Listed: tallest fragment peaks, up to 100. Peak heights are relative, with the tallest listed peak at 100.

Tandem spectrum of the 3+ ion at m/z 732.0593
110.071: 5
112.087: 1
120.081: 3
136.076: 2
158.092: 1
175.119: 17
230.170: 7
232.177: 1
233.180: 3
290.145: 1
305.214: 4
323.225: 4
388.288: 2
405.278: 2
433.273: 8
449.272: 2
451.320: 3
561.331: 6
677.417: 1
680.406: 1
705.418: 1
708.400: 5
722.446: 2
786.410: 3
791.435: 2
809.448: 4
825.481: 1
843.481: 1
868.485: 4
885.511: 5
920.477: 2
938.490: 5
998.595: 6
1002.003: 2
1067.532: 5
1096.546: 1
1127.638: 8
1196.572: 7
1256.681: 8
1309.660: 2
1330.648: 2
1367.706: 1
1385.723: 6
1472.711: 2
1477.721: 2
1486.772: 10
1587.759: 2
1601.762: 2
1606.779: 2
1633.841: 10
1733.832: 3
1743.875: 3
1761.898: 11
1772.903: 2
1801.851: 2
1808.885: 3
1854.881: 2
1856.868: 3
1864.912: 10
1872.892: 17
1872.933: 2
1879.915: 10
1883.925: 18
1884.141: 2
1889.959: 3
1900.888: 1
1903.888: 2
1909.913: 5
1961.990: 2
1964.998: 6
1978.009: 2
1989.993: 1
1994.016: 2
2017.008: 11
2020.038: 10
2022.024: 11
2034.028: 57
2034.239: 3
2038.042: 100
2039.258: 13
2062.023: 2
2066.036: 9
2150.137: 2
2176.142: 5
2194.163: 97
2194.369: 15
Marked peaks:
y1+	175.12
y2+	290.15
y3+	722.45
y4+	885.51
y5+	998.60
y6+	1127.64
y7+	1256.68
y8+	1385.72
y9+	1486.77
y10+	1633.84
y11+	1761.90
b1+	433.27
b2+	561.33
b3+	708.40
b4+	809.45
b5+	938.49
b6+	1067.53
b7+	1196.57
b8+	1309.66
b9+	1472.71
b11+	2020.04
y1-NH3+	158.09
y3-NH3+	705.42
y4-NH3+	868.49
y8-H2O+	1367.71
y11-H2O+	1743.88
b4-H2O+	791.44
b5-H2O+	920.48
a1+	405.28
a3+	680.41
p+	2194.16
imm(R-NH3)	112.09
imm(F)	120.08
imm(Y)	136.08
intact tag	305.21
Leading candidate: [TMTpro]-QQFTEEEIYK[TMTpro]DR
Estimated confidence: 99%
Close rivals: none
Mods: a TMTpro tag on the N-terminus and a TMTpro tag on K10; Formula: C85[13C]14H154N20[15N]4O31; Precursor error: -0.1 ppm; Explained intensity: 42%; Cleavages seen: 11 of 11; From protein: RNA polymerase II-associated factor 1 homolog (Paf1, Q4V886); Taxon: Rattus norvegicus; Neutral mass: 2193.156 Da; Residues whose order the peaks leave open: none

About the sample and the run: The sample under study is from Rattus norvegicus. The sample: material: hippocampus; time: young adult (8 weeks old at start); tmt mix: ethanol gavage and water gavage rats; fraction: 16. Enzyme: trypsin. Instrument = Q Exactive HF.